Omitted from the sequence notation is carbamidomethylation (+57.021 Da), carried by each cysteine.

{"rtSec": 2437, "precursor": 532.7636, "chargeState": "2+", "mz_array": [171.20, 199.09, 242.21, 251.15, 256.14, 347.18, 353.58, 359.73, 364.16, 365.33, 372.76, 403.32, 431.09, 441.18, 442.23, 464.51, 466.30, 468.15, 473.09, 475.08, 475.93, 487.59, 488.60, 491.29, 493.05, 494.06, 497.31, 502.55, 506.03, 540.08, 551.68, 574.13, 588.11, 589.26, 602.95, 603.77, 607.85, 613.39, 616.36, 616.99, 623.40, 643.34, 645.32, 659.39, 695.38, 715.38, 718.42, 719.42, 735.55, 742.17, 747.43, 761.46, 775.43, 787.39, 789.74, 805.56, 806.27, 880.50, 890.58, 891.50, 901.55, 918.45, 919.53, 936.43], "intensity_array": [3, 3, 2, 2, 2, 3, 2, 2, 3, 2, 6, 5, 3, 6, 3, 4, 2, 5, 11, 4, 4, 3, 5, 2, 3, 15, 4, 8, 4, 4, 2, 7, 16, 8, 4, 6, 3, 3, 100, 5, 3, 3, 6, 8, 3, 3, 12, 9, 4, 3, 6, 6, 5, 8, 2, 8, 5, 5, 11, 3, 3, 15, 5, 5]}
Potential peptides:
#1 [+27.9949]-RPCFESLK	0.85
Modifications: formylation on the N-terminus; Molecular formula: C46H73N13O14S; Calculated monoisotopic mass: 1063.5121 Da; Intensity explained: 16%; Cleavages seen: 4 of 7; Order taken from the database: P2-C3, F4-E5, S6-L7
Fragment annotation:
- y2-H2O, 242.21
- y3, 347.18
- y5, 623.40
- b5, 718.42
- b6-H2O, 787.39
- y7, 880.50
- a7, 890.58
- b7-NH3, 901.55
- b7, 918.45
- b7 M+1, 919.53

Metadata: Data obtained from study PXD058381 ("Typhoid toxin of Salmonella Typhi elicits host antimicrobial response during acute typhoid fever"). The sample was prepared from Homo sapiens. Proteins were digested with trypsin. The measurements used LTQ Orbitrap Elite as the mass spectrometer and CID for fragmentation. Fragment m/z values are accurate only to about 0.5.